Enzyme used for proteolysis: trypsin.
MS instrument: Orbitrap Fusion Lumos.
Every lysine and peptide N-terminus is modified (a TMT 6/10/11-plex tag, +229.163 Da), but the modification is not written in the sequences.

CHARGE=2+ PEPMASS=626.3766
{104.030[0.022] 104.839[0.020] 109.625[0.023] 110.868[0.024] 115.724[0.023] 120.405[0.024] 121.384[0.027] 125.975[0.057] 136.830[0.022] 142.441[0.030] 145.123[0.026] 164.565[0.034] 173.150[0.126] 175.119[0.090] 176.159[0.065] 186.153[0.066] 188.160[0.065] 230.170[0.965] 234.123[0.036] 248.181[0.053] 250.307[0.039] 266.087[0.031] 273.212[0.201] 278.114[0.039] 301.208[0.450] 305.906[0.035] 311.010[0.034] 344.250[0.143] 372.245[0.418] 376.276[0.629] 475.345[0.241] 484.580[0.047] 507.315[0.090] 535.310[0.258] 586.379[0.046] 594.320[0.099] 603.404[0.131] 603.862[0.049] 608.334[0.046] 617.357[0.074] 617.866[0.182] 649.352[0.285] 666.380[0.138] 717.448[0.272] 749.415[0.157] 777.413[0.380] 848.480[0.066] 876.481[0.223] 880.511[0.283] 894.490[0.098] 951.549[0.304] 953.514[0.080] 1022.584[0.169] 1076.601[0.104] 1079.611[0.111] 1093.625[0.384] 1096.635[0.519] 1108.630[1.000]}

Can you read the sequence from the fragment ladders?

Precursor at m/z 626.3766 and 2+, hence neutral mass 1250.739 Da.

y series, read from the C-terminus, beginning at water plus a proton (19.018):
y1 376.276: +357.258 = K(+229.16)
y2 475.345: +99.069 = V
y3 603.404: +128.059 = Q
y4 717.448: +114.044 = N
y5 880.511: +163.063 = Y
y6 951.549: +71.038 = A
Intact peptide (MH+) less the final y ion: 300.20 = A with the terminal +229.16

Reading the b ions from the N-terminus, with a proton (1.007) as the start:
b1 301.208: +300.201 = A with the terminal +229.16
b2 372.245: +71.037 = A
b3 535.310: +163.065 = Y
b4 649.352: +114.042 = N
b5 777.413: +128.061 = Q
b6 876.481: +99.068 = V
From the last b ion to the whole peptide (MH+ - H2O): 357.25 = K(+229.16)

The peptide matched here is AAYNQVK; its mass is calculated as 1250.739 Da.

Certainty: almost certain
Peaks accounted for: y1 at 376.276, y2 at 475.345, y3 at 603.404, y4 at 717.448, y5 at 880.511, y6 at 951.549, b1 at 301.208, b2 at 372.245, b3 at 535.310, b4 at 649.352, b5 at 777.413, b6 at 876.481, y3-NH3 at 586.379, a1 at 273.212, a2 at 344.250, a3 at 507.315, a5 at 749.415, a6 at 848.480, precursor-NH3++ at 617.866, internal-YN at 278.114, whole tag at 230.170